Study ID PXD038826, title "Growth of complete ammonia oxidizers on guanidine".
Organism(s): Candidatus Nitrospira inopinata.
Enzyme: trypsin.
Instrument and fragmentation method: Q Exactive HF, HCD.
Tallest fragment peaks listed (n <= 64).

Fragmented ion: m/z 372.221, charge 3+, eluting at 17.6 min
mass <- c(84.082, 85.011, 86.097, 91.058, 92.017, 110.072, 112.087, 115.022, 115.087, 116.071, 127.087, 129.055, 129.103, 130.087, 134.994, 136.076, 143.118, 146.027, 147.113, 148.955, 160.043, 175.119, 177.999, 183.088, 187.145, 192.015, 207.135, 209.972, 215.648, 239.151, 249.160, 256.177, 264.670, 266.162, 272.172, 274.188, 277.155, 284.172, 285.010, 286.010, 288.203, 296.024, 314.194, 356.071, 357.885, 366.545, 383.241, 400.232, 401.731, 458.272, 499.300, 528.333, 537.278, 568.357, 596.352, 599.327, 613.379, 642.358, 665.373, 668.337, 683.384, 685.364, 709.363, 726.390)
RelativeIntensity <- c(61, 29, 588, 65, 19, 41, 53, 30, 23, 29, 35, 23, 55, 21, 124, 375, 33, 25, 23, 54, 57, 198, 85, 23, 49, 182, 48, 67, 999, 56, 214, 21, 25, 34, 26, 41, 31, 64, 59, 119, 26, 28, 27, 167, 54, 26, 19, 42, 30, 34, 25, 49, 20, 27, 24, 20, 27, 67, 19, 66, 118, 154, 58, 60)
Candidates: {"[Carbamyl]-RLSVADVRR": "80%", "other": "20%"}
Neutral mass: 1113.641 Da
Peak annotations: y(3)++ 215.65 | L/I immonium 86.10 | y(1) 175.12 | b(6) 685.36 | b(6)-NH3 668.34 | R-NH3 immonium 112.09 | y(3)-NH3++ 207.14 | b(3) 400.23 | y(8)++ 458.27 | b(5)-NH3++ 277.16 | y(7)++ 401.73 | y(2)-NH3 314.19 | precursor-NH3+++ 366.55 | b(4) 499.30 | internal-VR 256.18 | y(5)-NH3 599.33